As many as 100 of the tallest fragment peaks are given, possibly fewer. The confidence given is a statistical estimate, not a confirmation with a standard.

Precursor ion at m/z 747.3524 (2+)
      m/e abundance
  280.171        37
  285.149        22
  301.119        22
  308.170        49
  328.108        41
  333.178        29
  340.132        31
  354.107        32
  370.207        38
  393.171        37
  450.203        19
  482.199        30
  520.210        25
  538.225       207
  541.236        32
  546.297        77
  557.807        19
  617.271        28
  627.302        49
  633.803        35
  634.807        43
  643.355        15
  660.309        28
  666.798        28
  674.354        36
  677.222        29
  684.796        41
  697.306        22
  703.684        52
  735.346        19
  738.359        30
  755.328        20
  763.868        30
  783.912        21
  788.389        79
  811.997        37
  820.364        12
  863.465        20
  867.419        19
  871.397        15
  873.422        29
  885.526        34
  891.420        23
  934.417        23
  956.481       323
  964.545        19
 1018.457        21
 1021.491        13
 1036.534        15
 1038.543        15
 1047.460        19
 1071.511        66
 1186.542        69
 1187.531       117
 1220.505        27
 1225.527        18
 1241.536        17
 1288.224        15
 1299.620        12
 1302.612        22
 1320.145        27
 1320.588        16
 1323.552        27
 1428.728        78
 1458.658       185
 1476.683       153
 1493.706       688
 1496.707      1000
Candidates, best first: {"GHLDDPANQEIER": 0.99}
PTMs: none; Calculated monoisotopic mass: 1492.6906 Da; Precursor mass error: -0.3 ppm; Backbone bonds with an ion: 8 of 12; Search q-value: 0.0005; Protein's organism: Mus musculus; Cleavage: one end was not made by the enzyme
Matched peaks: a3 280.171, b3 308.170, b5-H2O 520.210, b5 538.225, y4 546.297, b6-H2O 617.271, b12(2+) 660.309, y5 674.354, precursor-H2O(2+) 738.359, y6 788.389, b8 820.364, y8 956.481, y9 1071.511, y10 1186.542, y11 1299.620, precursor 1493.706

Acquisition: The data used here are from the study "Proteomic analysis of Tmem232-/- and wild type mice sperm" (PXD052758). organism=Mus musculus. Sample conditions: material: sperm from caudal epididymis; time: 8 weeks old; multiplexed genotypes: Tmem232 knockout and wild type. The protease used was trypsin. Acquisition instrument: timsTOF Pro. These are deconvoluted peaks, so an ion of higher charge, the precursor included, can appear at its 1+ m/z.